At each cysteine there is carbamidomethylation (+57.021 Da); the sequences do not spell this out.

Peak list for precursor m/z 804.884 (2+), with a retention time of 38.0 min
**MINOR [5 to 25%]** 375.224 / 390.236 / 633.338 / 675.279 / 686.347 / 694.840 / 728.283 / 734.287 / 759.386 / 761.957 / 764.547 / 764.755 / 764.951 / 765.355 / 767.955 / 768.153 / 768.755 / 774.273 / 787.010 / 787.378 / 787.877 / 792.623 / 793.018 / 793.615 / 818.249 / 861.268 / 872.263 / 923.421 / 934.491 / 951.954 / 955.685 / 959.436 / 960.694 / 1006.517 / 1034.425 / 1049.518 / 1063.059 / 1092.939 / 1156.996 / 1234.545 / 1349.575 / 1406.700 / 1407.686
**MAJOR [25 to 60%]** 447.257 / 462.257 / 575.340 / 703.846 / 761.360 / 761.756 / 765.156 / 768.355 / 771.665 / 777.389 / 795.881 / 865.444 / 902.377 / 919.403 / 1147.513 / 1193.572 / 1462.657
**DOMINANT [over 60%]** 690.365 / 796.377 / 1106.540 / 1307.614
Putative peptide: AMVNSGDMIDLSDIK
P(correct): 99%
PTMs: none
Molecular formula: C66H113N17O25S2
Intensity explained: 48%
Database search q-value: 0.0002
Protein: Pyrimidine-nucleoside phosphorylase (pdp, Q99SC3)
Residues the ladder does not order: A1-M2, M8-I9
Identified fragments: 375.22 = y3, 462.26 = y4, 575.34 = y5, 675.28 = b7, 690.37 = y6, 694.84 = y13-H2O^2+, 703.85 = y13^2+, 795.88 = p-H2O^2+, 796.38 = p-NH3^2+, 902.38 = b9-NH3, 919.40 = b9, 934.49 = y8, 1034.43 = b10, 1049.52 = y9, 1106.54 = y10, 1147.51 = b11, 1193.57 = y11, 1234.55 = b12, 1307.61 = y12, 1349.58 = b13, 1462.66 = b14

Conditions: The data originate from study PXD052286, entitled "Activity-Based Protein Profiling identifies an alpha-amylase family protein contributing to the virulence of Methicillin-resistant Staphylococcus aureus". Taxon: Staphylococcus aureus. Activity-based protein profiling was used to find active retaining glycosidases in methicillin-resistant Staphylococcus aureus as possible drug targets. Live USA300 JE2 cells were labelled with a cocktail of three biotinylated glycosidase probes or with DMSO vehicle, in three biological replicates, and the probe-bound proteins were enriched on streptavidin and identified by LC-MS/MS. Candidate enzymes were then tested by CRISPRi silencing for growth, biofilm formation and virulence. Sample conditions: strain: USA300 JE2; material: cells; medium: tryptic soy agar with 100 mM MgCl2; time: 24 h growth; extract: streptavidin enrichment of probe-labelled proteins. Proteins were digested with trypsin. Acquisition details: instrument LTQ Orbitrap, fragmentation CID.